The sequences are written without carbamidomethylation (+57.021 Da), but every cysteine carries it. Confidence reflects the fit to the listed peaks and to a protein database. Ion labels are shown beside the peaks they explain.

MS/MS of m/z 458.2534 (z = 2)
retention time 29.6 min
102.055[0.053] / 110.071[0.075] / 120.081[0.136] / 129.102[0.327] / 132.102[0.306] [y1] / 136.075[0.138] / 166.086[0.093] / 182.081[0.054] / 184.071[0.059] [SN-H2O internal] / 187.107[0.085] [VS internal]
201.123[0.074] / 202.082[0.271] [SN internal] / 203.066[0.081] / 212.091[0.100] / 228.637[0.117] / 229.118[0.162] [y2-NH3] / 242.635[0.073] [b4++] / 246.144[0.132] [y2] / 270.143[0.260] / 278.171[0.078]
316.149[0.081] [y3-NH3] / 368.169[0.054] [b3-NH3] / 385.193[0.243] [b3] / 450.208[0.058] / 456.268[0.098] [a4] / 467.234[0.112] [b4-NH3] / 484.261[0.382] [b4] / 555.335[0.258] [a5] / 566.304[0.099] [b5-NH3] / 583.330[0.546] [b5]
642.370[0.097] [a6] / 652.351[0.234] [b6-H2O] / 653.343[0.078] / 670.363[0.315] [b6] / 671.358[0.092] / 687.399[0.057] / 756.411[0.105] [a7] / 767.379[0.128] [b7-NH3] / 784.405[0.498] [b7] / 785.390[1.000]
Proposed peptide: NNRVVSNL
Posterior probability: 99%
Molecular formula: C37H66N14O13 | Calculated mass: 914.4934 Da | Precursor error: -1.2 ppm | Bonds covered: 5 of 7 | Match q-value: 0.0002 | Taxon: Homo sapiens | Neutral mass: 914.492 Da | Order taken from the database: N1-R3

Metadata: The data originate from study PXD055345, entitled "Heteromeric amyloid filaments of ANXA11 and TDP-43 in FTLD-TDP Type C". The sample material stems from Homo sapiens. Sample conditions: material: prefrontal cortex, sarkosyl-insoluble filament extract; clinical group: FTLD-TDP type C; extract: sarkosyl-insoluble, chymotrypsin digest; fraction: 1. Proteolysis: chymotrypsin. Note that the data were acquired on Q Exactive Plus with HCD fragmentation.